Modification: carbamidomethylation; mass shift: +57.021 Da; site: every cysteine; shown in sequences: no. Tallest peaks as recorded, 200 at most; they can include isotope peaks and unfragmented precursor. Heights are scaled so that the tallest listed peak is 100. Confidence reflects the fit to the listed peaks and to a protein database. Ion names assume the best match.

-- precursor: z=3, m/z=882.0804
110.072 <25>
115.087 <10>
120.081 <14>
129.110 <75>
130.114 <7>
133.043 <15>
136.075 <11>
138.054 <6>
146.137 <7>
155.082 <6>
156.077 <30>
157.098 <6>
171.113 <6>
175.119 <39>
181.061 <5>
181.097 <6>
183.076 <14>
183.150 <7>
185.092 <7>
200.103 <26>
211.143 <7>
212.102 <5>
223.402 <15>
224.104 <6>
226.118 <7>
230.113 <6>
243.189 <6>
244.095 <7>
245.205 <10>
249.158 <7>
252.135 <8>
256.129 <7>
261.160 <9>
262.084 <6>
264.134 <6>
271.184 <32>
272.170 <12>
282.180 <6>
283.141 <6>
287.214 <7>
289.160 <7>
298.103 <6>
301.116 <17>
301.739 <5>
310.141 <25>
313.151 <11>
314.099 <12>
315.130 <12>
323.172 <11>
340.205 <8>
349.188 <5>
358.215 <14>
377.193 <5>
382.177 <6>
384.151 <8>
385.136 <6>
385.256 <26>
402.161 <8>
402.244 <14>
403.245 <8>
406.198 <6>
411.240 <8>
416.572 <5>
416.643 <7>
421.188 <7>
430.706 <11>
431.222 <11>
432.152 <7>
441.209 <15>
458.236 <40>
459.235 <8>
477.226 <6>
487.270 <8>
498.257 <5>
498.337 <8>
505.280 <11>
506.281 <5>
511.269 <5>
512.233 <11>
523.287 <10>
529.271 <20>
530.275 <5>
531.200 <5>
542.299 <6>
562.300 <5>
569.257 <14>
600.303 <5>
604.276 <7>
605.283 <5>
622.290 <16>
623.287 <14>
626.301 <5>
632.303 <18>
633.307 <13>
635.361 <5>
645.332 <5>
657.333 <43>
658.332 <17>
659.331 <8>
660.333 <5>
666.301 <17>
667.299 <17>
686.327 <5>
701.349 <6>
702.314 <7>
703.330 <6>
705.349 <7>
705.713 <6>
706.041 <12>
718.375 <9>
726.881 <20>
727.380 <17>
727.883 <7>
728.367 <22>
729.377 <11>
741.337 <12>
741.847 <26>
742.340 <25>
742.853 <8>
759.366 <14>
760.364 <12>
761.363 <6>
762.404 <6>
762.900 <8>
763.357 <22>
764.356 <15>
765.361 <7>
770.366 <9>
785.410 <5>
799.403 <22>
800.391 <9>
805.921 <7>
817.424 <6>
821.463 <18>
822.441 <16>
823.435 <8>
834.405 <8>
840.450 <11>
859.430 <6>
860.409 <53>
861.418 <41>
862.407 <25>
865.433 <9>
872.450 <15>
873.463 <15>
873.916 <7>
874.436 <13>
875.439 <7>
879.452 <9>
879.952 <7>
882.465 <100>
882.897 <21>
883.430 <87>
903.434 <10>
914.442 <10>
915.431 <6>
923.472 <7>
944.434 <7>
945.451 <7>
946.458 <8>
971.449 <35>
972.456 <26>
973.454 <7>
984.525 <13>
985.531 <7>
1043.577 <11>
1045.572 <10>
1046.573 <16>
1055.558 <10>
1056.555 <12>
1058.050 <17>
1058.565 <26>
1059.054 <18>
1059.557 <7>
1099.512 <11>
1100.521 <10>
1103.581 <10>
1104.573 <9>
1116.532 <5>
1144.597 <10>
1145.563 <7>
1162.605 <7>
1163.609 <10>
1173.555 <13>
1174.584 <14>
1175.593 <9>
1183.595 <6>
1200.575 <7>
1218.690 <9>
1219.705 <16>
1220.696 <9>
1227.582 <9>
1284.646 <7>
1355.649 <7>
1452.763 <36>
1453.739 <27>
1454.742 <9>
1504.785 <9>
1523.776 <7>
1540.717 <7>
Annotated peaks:
175.119: y1 +R
181.097: y3++ +GE
458.236: y4 +P
529.271: y5 +A
600.303: y6 +A
657.333: y7 +G
728.367: y8 +A
799.403: y9 +A
914.442: y10 +D
971.449: y11 +G
1099.512: y12 +Q
1227.582: y13 +Q
1355.649: y15 +GA
770.366: y17++ +PS
261.160: b2 +FL
421.188: b3 +C
874.436: b8
441.209: y4-NH3
511.269: y5-H2O
477.226: y11-H2O++
785.410: b7-H2O
200.103: internal-AAG
226.118: internal-APG
244.095: internal-GDA
282.180: internal-PLA
301.116: internal-QGD
313.151: internal-PSGA
315.130: internal-GDAA
120.081: imm. F
133.043: imm. C(cam)
459.235: y4 13C
530.275: y5 13C
658.332: y7 13C
659.331: y7 13C2
660.333: y7 13C3
729.377: y8 13C
875.439: b8 13C
972.456: y11 13C
973.454: y11 13C2
1100.521: y12 13C
Sequences that fit: {"FLCTPLAAACPSGAQQGDAAGAAPGER": "very high"}
PTMs: only the fixed ones
Chemical formula: C110H174N34O38S2
Theoretical neutral mass: 2643.2170 Da
Precursor mass error: +0.9 ppm
Intensity explained: 22%
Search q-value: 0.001
Neutral mass: 2643.219 Da

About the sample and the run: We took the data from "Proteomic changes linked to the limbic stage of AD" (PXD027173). The sample is from Homo sapiens. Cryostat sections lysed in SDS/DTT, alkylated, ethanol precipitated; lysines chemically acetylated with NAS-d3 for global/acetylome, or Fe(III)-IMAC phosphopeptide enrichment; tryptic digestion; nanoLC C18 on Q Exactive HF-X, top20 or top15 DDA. Experimental condition: material: brain tissue, entorhinal cortex; clinical group: Alzheimer's disease (Braak stage III-IV); extract: NAS-d3 chemical acetylation, unenriched peptides (global proteome and acetylome). Peptides were generated by digestion with trypsin. Fragmentation by HCD.